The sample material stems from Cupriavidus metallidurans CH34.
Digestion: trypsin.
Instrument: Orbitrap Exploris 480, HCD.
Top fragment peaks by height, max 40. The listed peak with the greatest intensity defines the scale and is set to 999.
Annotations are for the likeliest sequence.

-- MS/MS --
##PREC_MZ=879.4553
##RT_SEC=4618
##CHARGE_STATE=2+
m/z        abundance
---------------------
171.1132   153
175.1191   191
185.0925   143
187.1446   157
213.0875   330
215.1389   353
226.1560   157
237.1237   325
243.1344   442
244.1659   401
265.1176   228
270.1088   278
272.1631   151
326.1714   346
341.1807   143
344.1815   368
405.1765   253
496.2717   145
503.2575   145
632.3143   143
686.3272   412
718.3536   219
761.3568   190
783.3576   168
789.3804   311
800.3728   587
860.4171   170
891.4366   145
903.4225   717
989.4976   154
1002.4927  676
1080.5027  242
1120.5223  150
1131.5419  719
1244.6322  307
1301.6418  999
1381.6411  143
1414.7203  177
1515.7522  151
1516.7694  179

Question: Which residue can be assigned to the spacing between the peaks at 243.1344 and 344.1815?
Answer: Gap of 101.0471 observed, consistent with residue mass 101.0477 for threonine (T).

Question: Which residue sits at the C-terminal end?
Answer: It is arginine (R).

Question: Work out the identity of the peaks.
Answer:
175.1191	y1
503.2575	y5
718.3536	y7
789.3804	y8
903.4225	y9
1002.4927	y10
1131.5419	y11
1244.6322	y12
1301.6418	y13
1414.7203	y14
1515.7522	y15
243.1344	b2
344.1815	b3
326.1714	b3-H2O
496.2717	b5-H2O
215.1389	a2
171.1132	internal LG

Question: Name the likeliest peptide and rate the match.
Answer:
  LETLGLEVNAQSGEAAR: 0.99